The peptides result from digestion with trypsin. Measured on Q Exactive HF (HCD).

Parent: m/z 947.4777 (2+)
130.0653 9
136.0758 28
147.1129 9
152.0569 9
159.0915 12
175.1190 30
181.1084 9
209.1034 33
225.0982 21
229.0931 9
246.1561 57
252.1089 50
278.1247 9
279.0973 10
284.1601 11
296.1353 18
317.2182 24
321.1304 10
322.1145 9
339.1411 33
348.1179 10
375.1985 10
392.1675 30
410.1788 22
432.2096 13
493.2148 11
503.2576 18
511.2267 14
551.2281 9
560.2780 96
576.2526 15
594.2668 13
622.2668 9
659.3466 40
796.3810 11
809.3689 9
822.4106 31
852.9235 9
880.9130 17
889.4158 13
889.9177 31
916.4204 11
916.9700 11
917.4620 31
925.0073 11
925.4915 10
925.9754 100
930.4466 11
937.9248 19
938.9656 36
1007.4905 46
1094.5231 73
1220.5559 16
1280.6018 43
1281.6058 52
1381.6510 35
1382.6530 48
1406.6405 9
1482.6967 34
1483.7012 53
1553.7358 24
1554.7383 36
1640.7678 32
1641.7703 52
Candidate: NNAGGHANHSLFWK[Carbamyl]GLK, unlikely
Neutral mass: 1892.941 Da
Assigned peaks:
147.1129 y1+ +K
317.2182 y3+ +GL
229.0931 b2+ +NN
551.2281 b6+
622.2668 b7+ +A
1220.5559 b12+
1406.6405 b13+ +W
339.1411 b4-H2O+
809.3689 b15-NH3++
938.9656 parent-NH3++
159.0915 Imm-W